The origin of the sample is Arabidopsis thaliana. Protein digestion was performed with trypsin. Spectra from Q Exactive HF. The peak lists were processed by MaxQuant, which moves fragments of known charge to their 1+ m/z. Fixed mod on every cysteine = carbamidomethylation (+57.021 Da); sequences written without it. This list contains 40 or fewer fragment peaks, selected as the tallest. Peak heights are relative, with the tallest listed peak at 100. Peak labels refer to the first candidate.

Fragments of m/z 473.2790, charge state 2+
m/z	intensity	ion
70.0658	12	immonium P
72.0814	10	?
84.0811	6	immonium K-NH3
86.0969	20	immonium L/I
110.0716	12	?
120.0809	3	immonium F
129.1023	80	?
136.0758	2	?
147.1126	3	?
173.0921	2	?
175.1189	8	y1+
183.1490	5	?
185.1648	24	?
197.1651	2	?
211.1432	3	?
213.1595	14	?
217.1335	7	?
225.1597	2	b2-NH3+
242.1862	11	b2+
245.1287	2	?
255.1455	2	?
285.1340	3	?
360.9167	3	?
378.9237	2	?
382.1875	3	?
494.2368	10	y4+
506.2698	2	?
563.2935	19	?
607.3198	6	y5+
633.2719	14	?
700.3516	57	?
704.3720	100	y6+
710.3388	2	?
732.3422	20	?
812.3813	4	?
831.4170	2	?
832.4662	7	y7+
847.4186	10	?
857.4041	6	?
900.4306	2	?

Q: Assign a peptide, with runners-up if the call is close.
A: LKPLGFDR
Reliability: confident

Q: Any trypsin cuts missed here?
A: None were missed.

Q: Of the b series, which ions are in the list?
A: b2.